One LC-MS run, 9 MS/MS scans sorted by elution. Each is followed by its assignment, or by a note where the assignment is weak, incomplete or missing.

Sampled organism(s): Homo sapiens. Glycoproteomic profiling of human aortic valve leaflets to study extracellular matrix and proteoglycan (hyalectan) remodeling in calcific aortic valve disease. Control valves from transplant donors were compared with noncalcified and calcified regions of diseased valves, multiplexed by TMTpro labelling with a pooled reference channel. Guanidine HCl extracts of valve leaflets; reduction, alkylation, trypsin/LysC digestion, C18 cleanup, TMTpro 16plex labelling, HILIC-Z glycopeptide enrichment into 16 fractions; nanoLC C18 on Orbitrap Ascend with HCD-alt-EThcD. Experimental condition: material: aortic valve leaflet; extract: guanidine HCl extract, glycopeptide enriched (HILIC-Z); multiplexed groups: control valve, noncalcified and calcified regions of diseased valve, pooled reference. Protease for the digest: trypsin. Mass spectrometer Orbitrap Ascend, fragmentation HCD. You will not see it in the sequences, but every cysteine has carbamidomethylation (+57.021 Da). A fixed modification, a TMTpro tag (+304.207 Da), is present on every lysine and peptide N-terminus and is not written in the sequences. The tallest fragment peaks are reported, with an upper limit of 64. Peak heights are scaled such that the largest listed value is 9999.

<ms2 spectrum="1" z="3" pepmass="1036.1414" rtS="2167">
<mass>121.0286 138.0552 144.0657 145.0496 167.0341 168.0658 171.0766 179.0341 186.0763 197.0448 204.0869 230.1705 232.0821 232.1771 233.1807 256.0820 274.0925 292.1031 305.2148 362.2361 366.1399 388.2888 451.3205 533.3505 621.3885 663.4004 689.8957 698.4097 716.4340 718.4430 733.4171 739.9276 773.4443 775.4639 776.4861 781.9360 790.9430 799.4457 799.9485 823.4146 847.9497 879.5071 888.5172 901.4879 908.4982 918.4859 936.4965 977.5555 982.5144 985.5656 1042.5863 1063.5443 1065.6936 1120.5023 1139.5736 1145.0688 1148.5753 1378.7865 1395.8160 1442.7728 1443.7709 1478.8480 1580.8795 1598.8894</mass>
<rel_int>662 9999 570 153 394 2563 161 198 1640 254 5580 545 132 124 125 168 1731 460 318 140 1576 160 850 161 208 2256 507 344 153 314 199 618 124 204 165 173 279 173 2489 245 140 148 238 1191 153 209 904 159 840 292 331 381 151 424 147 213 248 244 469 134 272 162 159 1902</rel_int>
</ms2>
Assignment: N[+1710.5977]NSIPDK
Confidence in the match: 90%
PTMs: an N-glycan of composition HexNAc3Hex5NeuAc1 on N1
Chemical formula: C113[13C]14H210N16[15N]4O67
Error: +1.0 ppm
Backbone bonds with an ion: 4 of 6
Labelled peaks:
138.0552	ox HexNAc fragment
144.0657	ox HexNAc fragment
168.0658	ox HexNAc-2H2O
186.0763	ox HexNAc-H2O
204.0869	ox HexNAc
274.0925	ox NeuAc-H2O
292.1031	ox NeuAc
305.2148	intact tag
366.1399	ox HexHexNAc
451.3205	y1
663.4004	y3
698.4097	Y0++
733.4171	b4
776.4861	y4
799.9485	Y1++
901.4879	Y2++
977.5555	y6
982.5144	Y3++
1063.5443	Y4++
1395.8160	Y0
1598.8894	Y1

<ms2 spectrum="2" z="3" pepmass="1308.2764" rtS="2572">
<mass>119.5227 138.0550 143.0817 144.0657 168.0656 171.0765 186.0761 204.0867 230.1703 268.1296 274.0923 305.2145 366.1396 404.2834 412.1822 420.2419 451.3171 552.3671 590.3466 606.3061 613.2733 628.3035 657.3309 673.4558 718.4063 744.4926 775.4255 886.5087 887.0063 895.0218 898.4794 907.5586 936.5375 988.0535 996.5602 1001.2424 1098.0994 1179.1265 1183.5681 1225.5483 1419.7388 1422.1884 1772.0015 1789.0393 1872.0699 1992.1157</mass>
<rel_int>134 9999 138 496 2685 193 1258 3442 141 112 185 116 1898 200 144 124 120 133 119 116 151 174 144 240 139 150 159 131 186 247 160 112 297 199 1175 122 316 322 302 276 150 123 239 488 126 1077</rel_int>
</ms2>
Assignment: VGLVAYSNETK carrying about 2134 Da of N-glycan of unsettled composition
Confidence in the match: 90%
Labelled peaks:
138.0550	ox HexNAc fragment
144.0657	ox HexNAc fragment
168.0656	ox HexNAc-2H2O
186.0761	ox HexNAc-H2O
204.0867	ox HexNAc
305.2145	intact tag
366.1396	ox HexHexNAc
404.2834	b1
451.3171	y1
552.3671	y2
673.4558	b4
744.4926	b5
895.0218	Y0++
907.5586	b6
996.5602	Y1++
1098.0994	Y2++
1179.1265	Y3++
1789.0393	Y0
1992.1157	Y1

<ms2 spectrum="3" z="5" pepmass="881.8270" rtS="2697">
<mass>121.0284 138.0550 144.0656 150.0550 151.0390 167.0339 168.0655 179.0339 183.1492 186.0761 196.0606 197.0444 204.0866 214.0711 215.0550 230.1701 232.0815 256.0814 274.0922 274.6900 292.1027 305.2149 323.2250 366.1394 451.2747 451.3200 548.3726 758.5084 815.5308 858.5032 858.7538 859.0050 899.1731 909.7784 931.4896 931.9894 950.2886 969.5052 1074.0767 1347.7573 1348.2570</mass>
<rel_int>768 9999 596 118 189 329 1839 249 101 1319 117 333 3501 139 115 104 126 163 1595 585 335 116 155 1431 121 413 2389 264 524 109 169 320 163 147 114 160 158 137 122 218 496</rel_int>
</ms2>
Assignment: no confident match

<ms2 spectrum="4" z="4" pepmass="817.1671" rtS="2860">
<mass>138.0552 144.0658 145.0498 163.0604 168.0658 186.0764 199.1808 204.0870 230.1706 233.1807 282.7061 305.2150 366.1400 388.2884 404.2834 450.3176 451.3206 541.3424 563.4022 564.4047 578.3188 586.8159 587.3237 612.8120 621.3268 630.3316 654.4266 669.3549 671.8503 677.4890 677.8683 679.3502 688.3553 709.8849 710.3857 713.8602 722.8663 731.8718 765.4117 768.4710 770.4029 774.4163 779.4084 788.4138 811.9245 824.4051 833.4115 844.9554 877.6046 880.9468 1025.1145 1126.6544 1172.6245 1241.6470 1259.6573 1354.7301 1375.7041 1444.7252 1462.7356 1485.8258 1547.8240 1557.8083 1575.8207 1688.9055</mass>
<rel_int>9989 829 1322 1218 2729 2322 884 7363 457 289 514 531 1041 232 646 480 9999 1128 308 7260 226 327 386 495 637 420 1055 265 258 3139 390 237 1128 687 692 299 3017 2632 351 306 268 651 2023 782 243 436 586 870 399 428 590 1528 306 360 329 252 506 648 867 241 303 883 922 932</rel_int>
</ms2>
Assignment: VHIN[+1216.4229]TTSDSILLK
Confidence in the match: 90%
PTMs: an N-glycan of composition HexNAc2Hex5 on N4
Chemical formula: C125[13C]14H235N21[15N]4O62
Error: +1.1 ppm
Backbone bonds with an ion: 9 of 12
Labelled peaks:
138.0552	ox HexNAc fragment
144.0658	ox HexNAc fragment
168.0658	ox HexNAc-2H2O
186.0764	ox HexNAc-H2O
204.0870	ox HexNAc
282.7061	y2++
305.2150	intact tag
366.1400	ox HexHexNAc
404.2834	b1
451.3206	y1
541.3424	b2
564.4047	y2
586.8159	b8++
621.3268	b9-H2O++
630.3316	b9++
654.4266	b3
677.4890	y3
677.8683	b10-H2O++
768.4710	b4
877.6046	y5
1025.1145	Y0++
1126.6544	Y1++
1172.6245	b8
1241.6470	b9-H2O
1259.6573	b9
1354.7301	b10-H2O
1485.8258	b11

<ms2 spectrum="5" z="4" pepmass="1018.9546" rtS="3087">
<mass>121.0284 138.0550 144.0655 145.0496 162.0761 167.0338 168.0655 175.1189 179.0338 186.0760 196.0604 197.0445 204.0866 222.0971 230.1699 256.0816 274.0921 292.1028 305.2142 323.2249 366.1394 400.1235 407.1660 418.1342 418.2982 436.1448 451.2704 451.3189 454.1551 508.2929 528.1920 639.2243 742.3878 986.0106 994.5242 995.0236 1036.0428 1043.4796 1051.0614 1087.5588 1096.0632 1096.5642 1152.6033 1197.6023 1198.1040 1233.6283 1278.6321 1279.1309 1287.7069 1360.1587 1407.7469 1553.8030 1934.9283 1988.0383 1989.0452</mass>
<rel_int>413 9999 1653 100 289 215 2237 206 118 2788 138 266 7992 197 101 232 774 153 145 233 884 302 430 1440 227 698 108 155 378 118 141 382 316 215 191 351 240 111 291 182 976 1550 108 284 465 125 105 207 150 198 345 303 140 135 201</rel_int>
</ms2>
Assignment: LANLTQGEDQYYLR plus an N-glycan near 2085 Da; its composition is open
Confidence in the match: 90%
Labelled peaks:
138.0550	ox HexNAc fragment
144.0655	ox HexNAc fragment
168.0655	ox HexNAc-2H2O
175.1189	y1
186.0760	ox HexNAc-H2O
204.0866	ox HexNAc
274.0921	ox NeuAc-H2O
292.1028	ox NeuAc
305.2142	intact tag
366.1394	ox HexHexNAc
418.2982	b1
451.2704	y3
528.1920	ox Hex2HexNAc
742.3878	y5
994.5242	Y0++
995.0236	Y0++ isotope
1043.4796	y8
1096.0632	Y1++
1096.5642	Y1++ isotope
1197.6023	Y2++
1198.1040	Y2++ isotope
1278.6321	Y3++
1279.1309	Y3++ isotope
1988.0383	Y0
1989.0452	Y0 isotope

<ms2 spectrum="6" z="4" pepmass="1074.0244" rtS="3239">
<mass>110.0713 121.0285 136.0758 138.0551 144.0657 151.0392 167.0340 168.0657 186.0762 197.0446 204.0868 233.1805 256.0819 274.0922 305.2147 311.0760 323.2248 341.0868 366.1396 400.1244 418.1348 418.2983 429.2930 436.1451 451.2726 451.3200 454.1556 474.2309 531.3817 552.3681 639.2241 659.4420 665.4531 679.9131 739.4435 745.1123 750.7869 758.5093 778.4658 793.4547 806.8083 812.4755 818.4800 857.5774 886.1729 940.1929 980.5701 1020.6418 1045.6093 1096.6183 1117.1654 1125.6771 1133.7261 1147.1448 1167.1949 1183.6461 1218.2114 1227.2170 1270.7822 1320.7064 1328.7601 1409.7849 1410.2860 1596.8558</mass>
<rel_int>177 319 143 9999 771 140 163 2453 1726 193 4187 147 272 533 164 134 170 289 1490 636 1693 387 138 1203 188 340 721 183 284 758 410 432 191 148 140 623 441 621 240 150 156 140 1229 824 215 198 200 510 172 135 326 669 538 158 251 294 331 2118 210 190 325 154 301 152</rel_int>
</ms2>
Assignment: LLQVVYLHSNN[+2042.7196]ITK
Confidence in the match: 90%
PTMs: an N-glycan of composition HexNAc4Hex4NeuAc2 on N11
Chemical formula: C169[13C]14H300N28[15N]4O83
Error: +2.2 ppm
Backbone bonds with an ion: 11 of 13
Labelled peaks:
110.0713	imm H
136.0758	imm Y
138.0551	ox HexNAc fragment
144.0657	ox HexNAc fragment
168.0657	ox HexNAc-2H2O
186.0762	ox HexNAc-H2O
204.0868	ox HexNAc
274.0922	ox NeuAc-H2O
305.2147	intact tag
366.1396	ox HexHexNAc
418.2983	b1
451.3200	y1
531.3817	b2
552.3681	y2
659.4420	b3
665.4531	y3
750.7869	Y0+++
758.5093	b4
793.4547	b11++
818.4800	Y1+++
857.5774	b5
886.1729	Y2+++
940.1929	Y3+++
980.5701	y6
1020.6418	b6
1125.6771	Y0++
1133.7261	b7
1227.2170	Y1++
1270.7822	b8
1328.7601	Y2++
1409.7849	Y3++
1410.2860	Y3++ isotope

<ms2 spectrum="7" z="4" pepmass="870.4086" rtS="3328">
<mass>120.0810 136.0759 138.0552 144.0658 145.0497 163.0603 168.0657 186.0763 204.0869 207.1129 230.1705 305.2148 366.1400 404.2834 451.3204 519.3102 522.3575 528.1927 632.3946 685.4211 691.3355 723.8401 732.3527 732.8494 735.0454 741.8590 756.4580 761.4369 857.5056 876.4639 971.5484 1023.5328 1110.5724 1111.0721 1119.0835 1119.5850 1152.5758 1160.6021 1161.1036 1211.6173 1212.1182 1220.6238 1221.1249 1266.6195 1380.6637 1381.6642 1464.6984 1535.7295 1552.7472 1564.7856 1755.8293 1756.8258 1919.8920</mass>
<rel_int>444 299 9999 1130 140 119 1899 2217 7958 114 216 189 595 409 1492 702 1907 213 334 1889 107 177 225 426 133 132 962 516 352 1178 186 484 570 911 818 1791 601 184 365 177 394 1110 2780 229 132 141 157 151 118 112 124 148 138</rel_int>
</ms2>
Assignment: VDLEDFENNTAYAK plus an N-glycan near 1241 Da; its composition is open
Confidence in the match: 90%
Labelled peaks:
120.0810	imm F
136.0759	imm Y
138.0552	ox HexNAc fragment
144.0658	ox HexNAc fragment
168.0657	ox HexNAc-2H2O
186.0763	ox HexNAc-H2O
204.0869	ox HexNAc
305.2148	intact tag
366.1400	ox HexHexNAc
404.2834	b1
451.3204	y1
519.3102	b2
522.3575	y2
528.1927	ox Hex2HexNAc
632.3946	b3
685.4211	y3
756.4580	y4
761.4369	b4
857.5056	y5
876.4639	b5
971.5484	y6
1023.5328	b6
1119.0835	Y0++
1119.5850	Y0++ isotope
1152.5758	b7
1220.6238	Y1++
1221.1249	Y1++ isotope
1266.6195	b8
1380.6637	b9
1381.6642	b9 isotope
1535.7295	b11-NH3
1552.7472	b11

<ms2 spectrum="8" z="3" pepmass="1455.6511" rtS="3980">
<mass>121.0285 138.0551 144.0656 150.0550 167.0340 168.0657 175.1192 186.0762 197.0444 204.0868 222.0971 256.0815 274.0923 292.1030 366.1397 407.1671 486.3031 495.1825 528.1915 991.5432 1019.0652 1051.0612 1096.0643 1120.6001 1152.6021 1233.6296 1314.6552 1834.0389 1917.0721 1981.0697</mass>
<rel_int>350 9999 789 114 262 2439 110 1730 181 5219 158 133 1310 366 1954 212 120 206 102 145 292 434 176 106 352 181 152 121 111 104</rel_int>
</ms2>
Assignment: M[+15.9949]IENGSLSFLPTLR carrying about 2467 Da of N-glycan of unsettled composition
Confidence in the match: 90%
Labelled peaks:
138.0551	ox HexNAc fragment
144.0656	ox HexNAc fragment
168.0657	ox HexNAc-2H2O
175.1192	y1
186.0762	ox HexNAc-H2O
204.0868	ox HexNAc
366.1397	ox HexHexNAc
486.3031	y4
528.1915	ox Hex2HexNAc
1051.0612	Y1++
1152.6021	b8
1233.6296	Y3++
1314.6552	Y4++

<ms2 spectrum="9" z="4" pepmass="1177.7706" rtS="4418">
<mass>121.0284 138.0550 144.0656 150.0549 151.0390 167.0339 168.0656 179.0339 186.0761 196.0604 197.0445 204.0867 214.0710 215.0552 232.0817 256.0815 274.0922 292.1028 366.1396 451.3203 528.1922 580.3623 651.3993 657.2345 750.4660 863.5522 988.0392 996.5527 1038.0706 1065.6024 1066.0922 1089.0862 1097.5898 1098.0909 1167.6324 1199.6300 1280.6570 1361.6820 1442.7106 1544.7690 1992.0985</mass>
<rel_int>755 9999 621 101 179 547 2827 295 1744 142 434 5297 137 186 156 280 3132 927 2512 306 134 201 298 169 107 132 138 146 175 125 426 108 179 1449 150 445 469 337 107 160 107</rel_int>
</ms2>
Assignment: NM[+15.9949]TLFSDLVAEK, glycosylated (about 2716 Da of glycan, composition uncertain)
Confidence in the match: 90%
Labelled peaks:
138.0550	ox HexNAc fragment
144.0656	ox HexNAc fragment
168.0656	ox HexNAc-2H2O
186.0761	ox HexNAc-H2O
204.0867	ox HexNAc
274.0922	ox NeuAc-H2O
292.1028	ox NeuAc
366.1396	ox HexHexNAc
451.3203	y1
528.1922	ox Hex2HexNAc
580.3623	y2
651.3993	y3
657.2345	ox HexHexNAcNeuAc
750.4660	y4
863.5522	y5
996.5527	Y0++
1065.6024	y7
1098.0909	Y1++
1199.6300	Y2++
1280.6570	Y3++
1361.6820	Y4++
1442.7106	Y5++
1992.0985	Y0